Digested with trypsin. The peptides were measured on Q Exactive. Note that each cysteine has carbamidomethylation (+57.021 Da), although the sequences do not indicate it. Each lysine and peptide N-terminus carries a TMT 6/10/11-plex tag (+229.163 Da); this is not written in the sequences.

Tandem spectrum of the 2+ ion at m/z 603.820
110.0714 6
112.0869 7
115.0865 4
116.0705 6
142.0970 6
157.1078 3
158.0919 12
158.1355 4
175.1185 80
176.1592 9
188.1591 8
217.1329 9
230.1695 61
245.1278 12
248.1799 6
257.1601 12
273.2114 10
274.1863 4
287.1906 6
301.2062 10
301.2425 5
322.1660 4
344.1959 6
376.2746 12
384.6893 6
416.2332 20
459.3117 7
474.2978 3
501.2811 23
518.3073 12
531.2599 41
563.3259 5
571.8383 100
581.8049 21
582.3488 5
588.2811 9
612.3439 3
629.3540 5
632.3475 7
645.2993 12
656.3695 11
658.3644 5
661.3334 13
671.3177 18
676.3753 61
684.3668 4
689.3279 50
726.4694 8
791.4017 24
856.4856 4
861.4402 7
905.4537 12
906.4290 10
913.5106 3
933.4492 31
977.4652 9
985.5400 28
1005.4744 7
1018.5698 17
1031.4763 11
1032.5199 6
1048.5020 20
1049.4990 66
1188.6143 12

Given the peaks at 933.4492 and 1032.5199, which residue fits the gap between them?
The gap equals 99.0707 and corresponds to valine (V), which has a residue mass of 99.0684.

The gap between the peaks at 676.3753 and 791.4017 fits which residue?
gap=115.0264; residue=aspartate (D); residue mass=115.0269

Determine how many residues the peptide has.
Number of residues: 9.

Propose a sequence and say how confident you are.
ADDGTPFVR
Probability: 99%

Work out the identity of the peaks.
175.1185: y1, 230.1695: cleaved tag, 676.3753: y6, 689.3279: b5, 531.2599: b3, 933.4492: b7, 791.4017: y7, 501.2811: y4-NH3, 416.2332: b2, 671.3177: b5-H2O, 661.3334: a5, 257.1601: y2-NH3, 245.1278: int. PF, 905.4537: a7, 518.3073: y4, 158.0919: y1-NH3, 273.2114: a1, 301.2062: b1, 906.4290: y8, 217.1329: int. PF-CO, 588.2811: b4, 112.0869: imm R-NH3, 344.1959: int. PFV, 1032.5199: b8, 658.3644: y6-H2O, 274.1863: y2, 157.1078: y1-H2O

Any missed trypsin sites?
No, none.